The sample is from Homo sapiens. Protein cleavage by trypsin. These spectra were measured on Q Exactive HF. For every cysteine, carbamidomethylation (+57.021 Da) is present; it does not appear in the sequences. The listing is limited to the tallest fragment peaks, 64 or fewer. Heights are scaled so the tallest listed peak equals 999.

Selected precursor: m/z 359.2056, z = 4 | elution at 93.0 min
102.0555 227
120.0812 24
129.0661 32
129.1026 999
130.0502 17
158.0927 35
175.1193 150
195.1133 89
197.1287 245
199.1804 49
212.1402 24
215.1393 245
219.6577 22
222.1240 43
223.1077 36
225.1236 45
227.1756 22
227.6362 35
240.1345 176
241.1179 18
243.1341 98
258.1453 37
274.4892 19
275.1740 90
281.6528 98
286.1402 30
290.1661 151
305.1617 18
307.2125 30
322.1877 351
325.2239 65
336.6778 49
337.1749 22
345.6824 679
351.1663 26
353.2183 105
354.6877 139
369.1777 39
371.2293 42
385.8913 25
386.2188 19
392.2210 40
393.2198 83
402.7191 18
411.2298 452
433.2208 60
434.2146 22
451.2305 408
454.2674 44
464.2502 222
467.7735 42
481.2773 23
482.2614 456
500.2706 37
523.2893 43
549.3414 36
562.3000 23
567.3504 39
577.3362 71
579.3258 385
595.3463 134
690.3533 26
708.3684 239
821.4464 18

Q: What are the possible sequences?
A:
1. ELKELLEKEFR (confidence 0.99)

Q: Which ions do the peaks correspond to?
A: 102.0555 [a1]; 120.0812 [immonium F]; 158.0927 [y1-NH3]; 175.1193 [y1]; 199.1804 [int. LL-CO]; 215.1393 [a2]; 225.1236 [b2-H2O]; 227.1756 [int. LL]; 240.1345 [int. KE-H2O]; 243.1341 [b2]; 258.1453 [int. KE]; 274.4892 [y6 3+]; 281.6528 [y4-NH3 2+]; 290.1661 [y4 2+]; 305.1617 [y2-NH3]; 322.1877 [y2]; 345.6824 [y5-H2O 2+]; 353.2183 [b3-H2O]; 354.6877 [y5 2+]; 371.2293 [b3]; 402.7191 [y6-NH3 2+]; 411.2298 [y6 2+]; 433.2208 [y3-H2O]; 451.2305 [y3]; 467.7735 [y7 2+]; 482.2614 [b4-H2O]; 500.2706 [b4]; 523.2893 [y8-H2O 2+]; 562.3000 [y4-NH3]; 579.3258 [y4]; 595.3463 [b5-H2O]; 690.3533 [y5-H2O]; 708.3684 [y5]; 821.4464 [y6]

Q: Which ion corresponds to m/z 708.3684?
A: m/z 708.3684 is assigned as y5, that is, the last 5 residues (EKEFR), charge 1+.

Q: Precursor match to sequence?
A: The computed m/z is 359.2054; the error is therefore +0.5 ppm.

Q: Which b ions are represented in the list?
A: b2, b3 and b4.

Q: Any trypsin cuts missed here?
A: Yes; the enzyme missed 2, after K3 and K8.